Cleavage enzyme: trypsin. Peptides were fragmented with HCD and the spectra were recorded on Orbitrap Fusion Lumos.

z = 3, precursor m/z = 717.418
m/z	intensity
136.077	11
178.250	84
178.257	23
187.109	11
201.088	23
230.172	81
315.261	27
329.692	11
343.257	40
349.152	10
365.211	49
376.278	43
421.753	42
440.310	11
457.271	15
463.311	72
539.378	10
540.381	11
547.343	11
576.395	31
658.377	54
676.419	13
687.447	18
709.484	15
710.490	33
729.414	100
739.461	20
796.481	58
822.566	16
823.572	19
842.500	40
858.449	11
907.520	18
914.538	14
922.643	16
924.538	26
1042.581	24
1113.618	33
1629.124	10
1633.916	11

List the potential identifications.
(tmt)-AATGQALAEAIQGYLSK(tmt) [99%]

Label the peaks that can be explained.
729.414 -> b6; 230.172 -> tag ion; 463.311 -> y2; 796.481 -> y5; 658.377 -> b5; 376.278 -> y1; 842.500 -> b7; 1113.618 -> b10; 576.395 -> y3; 924.538 -> y6; 1042.581 -> b9; 201.088 -> int(AE); 739.461 -> y4; 907.520 -> y6-NH3; 136.077 -> immonium Y; 349.152 -> int(QGY)

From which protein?
4-phytase (Dhaf_0453, B8G1Z7), residues 380 to 396.